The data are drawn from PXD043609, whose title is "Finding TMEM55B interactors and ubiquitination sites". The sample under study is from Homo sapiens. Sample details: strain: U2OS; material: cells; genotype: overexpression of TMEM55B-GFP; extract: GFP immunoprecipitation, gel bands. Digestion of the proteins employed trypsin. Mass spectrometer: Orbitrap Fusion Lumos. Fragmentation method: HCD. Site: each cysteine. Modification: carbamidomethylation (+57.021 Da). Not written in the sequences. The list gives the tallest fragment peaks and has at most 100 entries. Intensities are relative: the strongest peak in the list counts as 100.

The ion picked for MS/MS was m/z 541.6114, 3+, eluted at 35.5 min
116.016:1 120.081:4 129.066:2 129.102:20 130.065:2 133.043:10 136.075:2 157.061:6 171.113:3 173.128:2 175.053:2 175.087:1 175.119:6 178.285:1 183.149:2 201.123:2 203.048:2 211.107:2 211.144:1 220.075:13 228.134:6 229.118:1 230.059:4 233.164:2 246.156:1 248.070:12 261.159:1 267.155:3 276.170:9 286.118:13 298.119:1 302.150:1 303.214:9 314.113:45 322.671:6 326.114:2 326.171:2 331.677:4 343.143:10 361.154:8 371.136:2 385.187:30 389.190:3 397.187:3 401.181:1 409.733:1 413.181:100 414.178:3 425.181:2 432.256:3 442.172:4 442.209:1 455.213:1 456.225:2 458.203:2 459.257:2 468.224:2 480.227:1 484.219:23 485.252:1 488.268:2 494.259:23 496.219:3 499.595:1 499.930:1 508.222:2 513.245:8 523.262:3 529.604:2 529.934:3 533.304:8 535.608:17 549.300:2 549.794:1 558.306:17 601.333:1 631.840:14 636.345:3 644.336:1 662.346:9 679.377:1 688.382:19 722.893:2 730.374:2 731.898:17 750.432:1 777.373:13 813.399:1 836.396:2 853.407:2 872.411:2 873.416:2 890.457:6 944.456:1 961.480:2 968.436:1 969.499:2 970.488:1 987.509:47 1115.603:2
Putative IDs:
1. CSLFKPLDETEKR (confidence 0.99)
PTMs: only the fixed ones; Chemical formula: C70H115N19O23S; Share of listed intensity explained: 51%; Bond coverage: 12 of 12; Taxon: Homo sapiens; Residues the ladder does not order: none
Interpreted peaks: 120.08 = imm(F), 133.04 = a1, 173.13 = int. SL-CO, 175.12 = y1, 183.15 = int. PL-CO, 201.12 = int. SL, 211.14 = int. PL, 220.08 = a2, 229.12 = int. LD, 230.06 = b2-H2O, 233.16 = int. LF-CO, 248.07 = b2, 261.16 = int. LF, 267.16 = y4^2, 276.17 = int. FK, 303.21 = y2, 322.67 = y5-H2O^2, 326.17 = int. PLD, 331.68 = y5^2, 343.14 = b3-H2O, 361.15 = b3, 389.19 = y6^2, 432.26 = y3, 455.21 = int. PLDE, 459.26 = y11^3, 480.23 = a4, 485.25 = y8-H2O^2, 488.27 = y12^3, 494.26 = y8^2, 508.22 = b4, 533.30 = y4, 535.61 = precursor-H2O^3, 549.30 = y9-H2O^2, 549.79 = y9-NH3^2, 558.31 = y9^2, 631.84 = y10^2, 644.34 = y5-H2O, 662.35 = y5, 679.38 = y11-H2O^2, 688.38 = y11^2, 722.89 = y12-H2O^2, 731.90 = y12^2, 777.37 = y6, 890.46 = y7, 944.46 = b8-NH3, 961.48 = b8, 969.50 = y8-H2O, 970.49 = y8-NH3, 987.51 = y8, 1115.60 = y9